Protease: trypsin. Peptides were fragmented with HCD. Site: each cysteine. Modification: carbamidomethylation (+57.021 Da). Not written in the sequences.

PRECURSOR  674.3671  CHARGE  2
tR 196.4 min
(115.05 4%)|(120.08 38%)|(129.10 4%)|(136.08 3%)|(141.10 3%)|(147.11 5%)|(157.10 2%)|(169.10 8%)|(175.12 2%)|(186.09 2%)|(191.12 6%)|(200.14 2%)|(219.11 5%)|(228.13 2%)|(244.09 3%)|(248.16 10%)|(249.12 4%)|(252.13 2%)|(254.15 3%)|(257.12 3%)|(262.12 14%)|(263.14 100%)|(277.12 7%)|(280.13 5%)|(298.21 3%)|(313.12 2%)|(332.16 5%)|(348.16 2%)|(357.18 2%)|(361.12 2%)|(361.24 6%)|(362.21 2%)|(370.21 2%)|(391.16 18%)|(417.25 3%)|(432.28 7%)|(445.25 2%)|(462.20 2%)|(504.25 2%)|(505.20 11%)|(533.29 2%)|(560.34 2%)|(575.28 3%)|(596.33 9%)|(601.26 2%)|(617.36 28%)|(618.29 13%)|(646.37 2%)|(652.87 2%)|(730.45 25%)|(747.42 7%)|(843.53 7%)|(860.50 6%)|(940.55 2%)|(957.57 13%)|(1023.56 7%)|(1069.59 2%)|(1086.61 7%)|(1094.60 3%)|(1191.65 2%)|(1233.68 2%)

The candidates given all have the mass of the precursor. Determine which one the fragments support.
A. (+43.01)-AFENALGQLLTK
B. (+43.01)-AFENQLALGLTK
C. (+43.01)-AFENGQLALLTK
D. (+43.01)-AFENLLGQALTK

Option D: (+43.01)-AFENLLGQALTK. How many b and y ions match? 11 for A, 11 for B, 11 for C and 16 for D.

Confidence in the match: very strong
Ions assigned: 115.05 -> b1, 120.08 -> Imm-F, 129.10 -> y1-H2O, 147.11 -> y1, 186.09 -> internal-GQ, 200.14 -> internal-NL-CO, 228.13 -> internal-NL, 244.09 -> internal-EN, 248.16 -> y2, 249.12 -> internal-FE-CO, 257.12 -> internal-GQA, 262.12 -> b2, 277.12 -> internal-FE, 357.18 -> internal-ENL, 361.24 -> y3, 370.21 -> internal-LGQA, 391.16 -> b3, 432.28 -> y4, 504.25 -> internal-FENL, 505.20 -> b4, 560.34 -> y5, 601.26 -> b5-NH3, 617.36 -> y6, 618.29 -> b5, 730.45 -> y7, 843.53 -> y8, 940.55 -> y9-NH3, 957.57 -> y9, 1069.59 -> y10-NH3, 1086.61 -> y10, 1233.68 -> y11